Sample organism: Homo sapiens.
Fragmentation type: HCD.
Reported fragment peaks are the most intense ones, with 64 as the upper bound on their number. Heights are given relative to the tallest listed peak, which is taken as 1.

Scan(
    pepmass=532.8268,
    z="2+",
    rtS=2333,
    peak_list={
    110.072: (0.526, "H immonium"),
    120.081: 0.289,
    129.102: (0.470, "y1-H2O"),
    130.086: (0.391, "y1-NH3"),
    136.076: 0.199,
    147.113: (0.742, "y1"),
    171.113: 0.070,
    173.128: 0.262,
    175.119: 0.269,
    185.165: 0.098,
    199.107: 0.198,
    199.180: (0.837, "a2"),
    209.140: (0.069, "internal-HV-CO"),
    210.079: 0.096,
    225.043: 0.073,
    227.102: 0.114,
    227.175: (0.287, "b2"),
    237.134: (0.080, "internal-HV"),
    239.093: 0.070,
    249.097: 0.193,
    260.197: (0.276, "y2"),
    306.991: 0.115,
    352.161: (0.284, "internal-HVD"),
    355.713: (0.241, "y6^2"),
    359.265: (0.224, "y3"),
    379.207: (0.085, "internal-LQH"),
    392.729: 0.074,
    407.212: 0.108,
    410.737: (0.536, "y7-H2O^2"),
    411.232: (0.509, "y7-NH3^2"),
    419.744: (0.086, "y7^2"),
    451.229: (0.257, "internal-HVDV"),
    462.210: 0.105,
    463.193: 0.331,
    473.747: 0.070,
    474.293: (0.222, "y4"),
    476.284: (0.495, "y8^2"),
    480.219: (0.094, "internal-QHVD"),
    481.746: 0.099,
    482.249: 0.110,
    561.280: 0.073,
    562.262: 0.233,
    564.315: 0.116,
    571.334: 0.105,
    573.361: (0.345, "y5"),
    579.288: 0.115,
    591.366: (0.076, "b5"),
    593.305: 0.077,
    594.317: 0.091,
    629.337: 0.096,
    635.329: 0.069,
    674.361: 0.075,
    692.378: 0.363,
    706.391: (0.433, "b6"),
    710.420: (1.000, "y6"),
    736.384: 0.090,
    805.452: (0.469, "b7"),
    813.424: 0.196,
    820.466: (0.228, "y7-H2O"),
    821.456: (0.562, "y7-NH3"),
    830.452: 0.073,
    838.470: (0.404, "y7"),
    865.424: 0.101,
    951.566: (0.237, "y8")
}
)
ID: ILQHVDVIK
Match probability: 0.99
Elemental formula: C49H85N13O13
Calculated monoisotopic mass: 1063.6390 Da
Protein match: Alpha-N-acetylneuraminate alpha-2,8-sialyltransferase ST8SIA3 (ST8SIA3, O43173)
Species: Homo sapiens
Neutral mass: 1063.639 Da
Order not fixed by the main ion series: none